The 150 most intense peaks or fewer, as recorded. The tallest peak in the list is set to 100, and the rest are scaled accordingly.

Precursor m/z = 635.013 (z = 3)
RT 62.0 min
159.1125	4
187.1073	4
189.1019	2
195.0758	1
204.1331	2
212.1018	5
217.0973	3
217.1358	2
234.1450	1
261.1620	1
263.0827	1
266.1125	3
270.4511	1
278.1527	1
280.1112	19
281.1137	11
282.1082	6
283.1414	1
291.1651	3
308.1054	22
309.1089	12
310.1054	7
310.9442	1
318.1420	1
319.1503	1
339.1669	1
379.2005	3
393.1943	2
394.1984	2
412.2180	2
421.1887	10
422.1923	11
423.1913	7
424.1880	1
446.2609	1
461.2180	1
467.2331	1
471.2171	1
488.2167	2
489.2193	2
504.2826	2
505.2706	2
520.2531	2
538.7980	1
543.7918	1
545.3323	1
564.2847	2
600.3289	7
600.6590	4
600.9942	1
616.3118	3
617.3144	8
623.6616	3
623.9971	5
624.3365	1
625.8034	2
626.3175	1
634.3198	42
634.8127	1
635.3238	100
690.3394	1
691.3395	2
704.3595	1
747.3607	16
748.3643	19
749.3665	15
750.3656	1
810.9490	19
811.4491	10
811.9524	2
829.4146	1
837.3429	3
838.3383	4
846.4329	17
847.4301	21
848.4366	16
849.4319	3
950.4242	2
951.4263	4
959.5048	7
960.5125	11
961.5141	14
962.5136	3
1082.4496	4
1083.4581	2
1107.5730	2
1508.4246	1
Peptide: NPAPARPLPEDTVVIEGK (very likely, 90%)
Modified residues: none
Calculated mass: 1902.0211 Da
Share of listed intensity explained: 10%
Backbone bonds with an ion: 7 of 17
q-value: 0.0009
Measured neutral mass: 1902.017 Da
Residues whose order the peaks leave open: N1-P2, P4-P7, P9-V13, I15-E16, G17-K18
Fragment assignments: 187.1073: y2-NH3+; 195.0758: b2-NH3+; 204.1331: y2+; 212.1018: b2+; 266.1125: b3-NH3+; 283.1414: b3+; 446.2609: y4+; 543.7918: y10++; 545.3323: y5+; 600.3289: y11++; 810.9490: y15++; 811.4491: y15++ isotope; 811.9524: y15++ 2nd isotope
Probable co-eluting peptide: C[Carbamidomethyl]FIVGADNVGSK (2+, m/z 633.82): 234.1450: y2+; 291.1651: y3+; 308.1054: b2+; 421.1887: b3+; 690.3394: y7+; 747.3607: y8+; 846.4329: y9+

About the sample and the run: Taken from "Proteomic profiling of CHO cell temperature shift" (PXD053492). Organism of origin: Cricetulus griseus. Sample conditions: strain: CHO-K1 (monoclonal antibody producing); material: cells; medium: SFM-II; treatment: 37 °C (no shift). Proteins were proteolysed with trypsin. Instrument and fragmentation method: Orbitrap Eclipse, HCD.